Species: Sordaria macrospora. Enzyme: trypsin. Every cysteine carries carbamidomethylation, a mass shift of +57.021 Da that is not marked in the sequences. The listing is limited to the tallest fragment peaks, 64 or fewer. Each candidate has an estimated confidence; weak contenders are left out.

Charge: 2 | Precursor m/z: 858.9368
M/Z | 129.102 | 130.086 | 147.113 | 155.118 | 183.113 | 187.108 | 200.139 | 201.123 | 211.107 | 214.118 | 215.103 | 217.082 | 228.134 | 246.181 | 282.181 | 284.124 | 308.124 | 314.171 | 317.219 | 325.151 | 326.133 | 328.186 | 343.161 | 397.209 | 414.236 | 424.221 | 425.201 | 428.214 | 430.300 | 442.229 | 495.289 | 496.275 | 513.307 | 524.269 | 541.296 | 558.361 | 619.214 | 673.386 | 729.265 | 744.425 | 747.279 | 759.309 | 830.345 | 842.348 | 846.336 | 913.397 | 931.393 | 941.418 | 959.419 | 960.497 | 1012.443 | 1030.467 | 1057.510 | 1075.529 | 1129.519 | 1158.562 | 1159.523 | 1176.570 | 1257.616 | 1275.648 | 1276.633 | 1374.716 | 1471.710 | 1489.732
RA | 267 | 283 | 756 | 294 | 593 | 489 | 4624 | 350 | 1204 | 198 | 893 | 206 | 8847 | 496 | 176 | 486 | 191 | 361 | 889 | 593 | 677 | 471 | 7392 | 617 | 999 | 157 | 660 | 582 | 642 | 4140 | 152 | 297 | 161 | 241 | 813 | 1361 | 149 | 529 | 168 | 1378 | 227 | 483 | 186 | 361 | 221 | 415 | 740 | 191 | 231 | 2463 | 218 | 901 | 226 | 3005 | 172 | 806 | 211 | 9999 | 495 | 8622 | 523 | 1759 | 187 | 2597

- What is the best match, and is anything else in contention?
  NLDVVTDTDADQLAVK
Posterior probability: 0.99

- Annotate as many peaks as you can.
  147.113: y1, 246.181: y2, 317.219: y3, 430.300: y4, 558.361: y5, 673.386: y6, 744.425: y7, 960.497: y9, 1075.529: y10, 1176.570: y11, 1275.648: y12, 1374.716: y13, 1489.732: y14, 228.134: b2, 343.161: b3, 442.229: b4, 541.296: b5, 1159.523: b11, 1471.710: b14, 129.102: y1-H2O, 130.086: y1-NH3, 1057.510: y10-H2O, 1158.562: y11-H2O, 1257.616: y12-H2O, 211.107: b2-NH3, 325.151: b3-H2O, 326.133: b3-NH3, 424.221: b4-H2O, 425.201: b4-NH3, 524.269: b5-NH3, 200.139: a2, 414.236: a4, 183.113: internal-VT-H2O, 187.108: internal-DV-CO, 201.123: internal-VT, 215.103: internal-DV, 217.082: internal-TD, 314.171: internal-DVV, 328.186: internal-LDV, 428.214: internal-ADQL

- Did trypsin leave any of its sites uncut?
  No site was missed.

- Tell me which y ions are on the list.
  y1, y2, y3, y4, y5, y6, y7, y9, y10, y11, y12, y13 and y14.